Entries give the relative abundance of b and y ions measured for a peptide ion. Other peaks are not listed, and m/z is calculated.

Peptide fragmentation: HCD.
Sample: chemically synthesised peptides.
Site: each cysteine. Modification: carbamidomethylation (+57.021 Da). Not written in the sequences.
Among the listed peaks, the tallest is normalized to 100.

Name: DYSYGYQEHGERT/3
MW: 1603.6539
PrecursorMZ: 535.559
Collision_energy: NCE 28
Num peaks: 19
120.066 1 y1
276.167 2 y2
279.098 18 b2
300.148 1 y5²⁺
364.670 1 y6²⁺
366.130 7 b3
405.209 1 y3
428.699 3 y7²⁺
462.231 8 y4
510.231 8 y8²⁺
538.741 48 y9²⁺
599.290 7 y5
620.273 37 y10²⁺
663.789 100 y11²⁺
728.332 6 y6
745.321 1 y12²⁺
856.391 5 y7
1019.454 1 y8
1076.476 3 y9

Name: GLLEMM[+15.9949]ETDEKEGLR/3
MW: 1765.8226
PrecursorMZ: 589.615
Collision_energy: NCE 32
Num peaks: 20
171.113 63 b2
175.119 26 y1
284.197 21 b3
301.685 4 y5²⁺
345.224 26 y3
366.206 10 y6²⁺
413.239 5 b4
423.719 4 y7²⁺
474.267 23 y4
538.765 11 y9²⁺
602.362 15 y5
612.282 47 y10²⁺
677.802 100 y11²⁺
731.405 24 y6
742.324 63 y12²⁺
798.866 53 y13²⁺
846.432 22 y7
947.479 34 y8
1076.522 28 y9
1223.557 9 y10

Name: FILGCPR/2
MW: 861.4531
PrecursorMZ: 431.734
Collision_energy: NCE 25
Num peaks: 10
175.119 1 y1
261.160 19 b2
272.172 1 y2
301.658 3 y5²⁺
358.200 1 y6²⁺
374.244 1 b3
432.202 2 y3
489.224 25 y4
602.308 100 y5
715.392 5 y6

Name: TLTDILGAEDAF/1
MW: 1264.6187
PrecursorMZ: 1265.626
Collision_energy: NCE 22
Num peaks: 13
431.214 9 b4
544.298 33 b5
609.251 28 y6
657.382 54 b6
714.403 22 b7
722.336 54 y7
785.440 59 b8
835.420 10 y8
914.483 61 b9
950.447 5 y9
1029.510 64 b10
1051.494 11 y10
1100.547 100 b11

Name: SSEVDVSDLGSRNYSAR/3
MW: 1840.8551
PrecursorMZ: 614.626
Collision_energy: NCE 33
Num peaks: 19
175.071 11 b2
175.119 6 y1
246.156 1 y2
304.114 13 b3
333.188 1 y3
403.182 2 b4
427.217 1 y7²⁺
455.728 4 y8²⁺
496.251 1 y4
512.270 44 y9²⁺
518.209 2 b5
569.784 7 y10²⁺
610.294 2 y5
613.300 41 y11²⁺
662.834 51 y12²⁺
720.347 100 y13²⁺
769.882 62 y14²⁺
834.403 27 y15²⁺
877.919 3 y16²⁺

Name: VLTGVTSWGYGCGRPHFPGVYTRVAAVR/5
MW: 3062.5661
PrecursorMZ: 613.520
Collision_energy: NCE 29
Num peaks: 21
175.119 5 y1
213.160 30 b2
314.207 4 b3
371.229 3 b4
396.900 10 y11³⁺
445.923 2 y12³⁺
470.297 2 b5
546.320 4 y10²⁺
575.994 1 y15³⁺
594.846 27 y11²⁺
595.001 6 y16³⁺
648.344 8 y17³⁺
667.351 48 y18³⁺
721.706 27 y19³⁺
740.713 100 y20³⁺
785.436 5 y14²⁺
802.739 34 y21³⁺
831.750 34 y22³⁺
865.433 44 y23³⁺
898.455 3 y24³⁺
917.463 5 y25³⁺

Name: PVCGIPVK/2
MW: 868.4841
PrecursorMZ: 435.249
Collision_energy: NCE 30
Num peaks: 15
147.113 45 y1
197.128 43 b2
246.181 7 y2
337.189 4 y6²⁺
343.234 100 y3
357.159 13 b3
386.723 4 y7²⁺
414.181 20 b4
456.318 3 y4
513.340 16 y5
527.265 49 b5
624.317 11 b6
673.370 95 y6
723.386 3 b7
772.439 42 y7

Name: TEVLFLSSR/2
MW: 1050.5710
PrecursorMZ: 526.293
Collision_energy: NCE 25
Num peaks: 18
175.119 2 y1
231.098 100 b2
262.151 5 y2
305.171 1 y5²⁺
330.166 57 b3
349.183 19 y3
361.713 1 y6²⁺
411.248 6 y7²⁺
443.250 14 b4
462.267 32 y4
475.769 1 y8²⁺
590.318 5 b5
609.336 81 y5
703.403 2 b6
722.420 78 y6
790.435 1 b7
821.488 77 y7
950.531 2 y8